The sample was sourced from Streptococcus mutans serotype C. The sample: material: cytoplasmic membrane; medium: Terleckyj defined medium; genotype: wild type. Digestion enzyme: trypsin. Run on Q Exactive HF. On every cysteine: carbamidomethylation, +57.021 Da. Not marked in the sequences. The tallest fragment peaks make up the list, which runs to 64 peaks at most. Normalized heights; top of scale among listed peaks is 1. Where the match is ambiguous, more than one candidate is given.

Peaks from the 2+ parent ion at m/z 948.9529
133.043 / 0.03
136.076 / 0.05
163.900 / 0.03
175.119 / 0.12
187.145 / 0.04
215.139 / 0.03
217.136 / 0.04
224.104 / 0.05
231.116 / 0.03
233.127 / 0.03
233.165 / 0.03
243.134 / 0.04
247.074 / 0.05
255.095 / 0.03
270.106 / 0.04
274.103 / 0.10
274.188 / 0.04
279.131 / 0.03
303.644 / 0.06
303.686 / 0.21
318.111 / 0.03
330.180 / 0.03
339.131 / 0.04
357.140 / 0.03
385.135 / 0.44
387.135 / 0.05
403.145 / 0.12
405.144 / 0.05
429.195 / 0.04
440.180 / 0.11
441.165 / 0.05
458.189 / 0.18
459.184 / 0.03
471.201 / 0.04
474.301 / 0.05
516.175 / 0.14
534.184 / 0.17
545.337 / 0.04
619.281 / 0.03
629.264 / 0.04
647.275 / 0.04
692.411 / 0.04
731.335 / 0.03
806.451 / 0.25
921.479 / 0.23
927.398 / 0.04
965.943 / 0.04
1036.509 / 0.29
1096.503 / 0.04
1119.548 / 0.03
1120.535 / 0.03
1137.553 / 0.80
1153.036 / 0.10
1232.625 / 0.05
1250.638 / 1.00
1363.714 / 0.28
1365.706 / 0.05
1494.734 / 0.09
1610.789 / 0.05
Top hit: ESADMILTDDNFASIVR - very strong, 99%
Modified residues: none | Elemental formula: C80H129N21O30S | Calculated mass: 1895.8935 Da | Error: -1.2 ppm | Species: Streptococcus mutans | Observed mass: 1895.891 Da | Order not shown by the fragments: E1-D4, S14-I15
Fragment annotation:
133.043 / 0.03 = none
136.076 / 0.05 = none
163.900 / 0.03 = none
175.119 / 0.12 = y1
187.145 / 0.04 = int LT-CO
215.139 / 0.03 = int LT
217.136 / 0.04 = none
224.104 / 0.05 = none
231.116 / 0.03 = none
233.127 / 0.03 = none
233.165 / 0.03 = none
243.134 / 0.04 = none
247.074 / 0.05 = int DM
255.095 / 0.03 = none
270.106 / 0.04 = b3-H2O
274.103 / 0.10 = int SAD
274.188 / 0.04 = y2
279.131 / 0.03 = none
303.644 / 0.06 = none
303.686 / 0.21 = none
318.111 / 0.03 = int ADM
330.180 / 0.03 = none
339.131 / 0.04 = none
357.140 / 0.03 = none
385.135 / 0.44 = b4-H2O
387.135 / 0.05 = none
403.145 / 0.12 = b4
405.144 / 0.05 = int SADM
429.195 / 0.04 = none
440.180 / 0.11 = none
441.165 / 0.05 = none
458.189 / 0.18 = none
459.184 / 0.03 = none
471.201 / 0.04 = none
474.301 / 0.05 = y4
516.175 / 0.14 = b5-H2O
534.184 / 0.17 = b5
545.337 / 0.04 = y5
619.281 / 0.03 = none
629.264 / 0.04 = b6-H2O
647.275 / 0.04 = b6
692.411 / 0.04 = y6
731.335 / 0.03 = none
806.451 / 0.25 = y7
921.479 / 0.23 = y8
927.398 / 0.04 = none
965.943 / 0.04 = none
1036.509 / 0.29 = y9
1096.503 / 0.04 = none
1119.548 / 0.03 = y10-H2O
1120.535 / 0.03 = y10-NH3
1137.553 / 0.80 = y10
1153.036 / 0.10 = none
1232.625 / 0.05 = y11-H2O
1250.638 / 1.00 = y11
1363.714 / 0.28 = y12
1365.706 / 0.05 = none
1494.734 / 0.09 = y13
1610.789 / 0.05 = none